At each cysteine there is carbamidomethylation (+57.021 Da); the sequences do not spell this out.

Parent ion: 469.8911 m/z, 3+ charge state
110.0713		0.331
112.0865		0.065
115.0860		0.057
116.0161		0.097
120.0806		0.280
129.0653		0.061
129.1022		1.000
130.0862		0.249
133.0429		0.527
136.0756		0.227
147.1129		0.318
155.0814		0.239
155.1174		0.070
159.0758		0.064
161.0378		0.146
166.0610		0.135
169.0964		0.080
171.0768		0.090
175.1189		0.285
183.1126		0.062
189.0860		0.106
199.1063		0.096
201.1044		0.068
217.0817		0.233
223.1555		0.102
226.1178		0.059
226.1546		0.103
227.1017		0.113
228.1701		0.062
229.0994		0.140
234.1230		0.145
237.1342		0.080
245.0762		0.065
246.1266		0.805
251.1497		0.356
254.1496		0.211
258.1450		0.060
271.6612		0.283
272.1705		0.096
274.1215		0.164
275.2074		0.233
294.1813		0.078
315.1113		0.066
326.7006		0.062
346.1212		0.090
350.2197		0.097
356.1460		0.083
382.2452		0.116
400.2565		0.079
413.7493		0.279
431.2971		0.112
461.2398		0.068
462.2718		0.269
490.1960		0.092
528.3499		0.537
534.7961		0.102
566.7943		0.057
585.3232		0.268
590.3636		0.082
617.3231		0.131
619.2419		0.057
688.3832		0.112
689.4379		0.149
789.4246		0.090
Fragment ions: 147.11 (y1 +K); 275.21 (y2 +K); 431.30 (y4 +GV); 528.35 (y5 +P); 688.38 (y6 +C); 789.42 (y7 +T); 274.12 (b2 +CI); 490.20 (b4 +TD); 619.24 (b5 +E); 129.10 (y1-H2O); 130.09 (y1-NH3); 133.04 (a1); 246.13 (a2); 254.15 (int. PGV); 315.11 (int. CPG); 346.12 (int. TDE); 382.25 (int. PGVK)
Leading candidate: CITDETCPGVKK - 99%
Modifications: only the fixed ones | Formula: C57H98N16O21S2 | Mass error: -1.4 ppm | Share of listed intensity explained: 43% | Bond coverage: 8 of 11 | Neutral mass: 1406.651 Da | Order not fixed by the main ion series: C1-I2, T3-D4, G9-V10

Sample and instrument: Ions fragmented via HCD. No biological sample was used; the peptides were synthesised.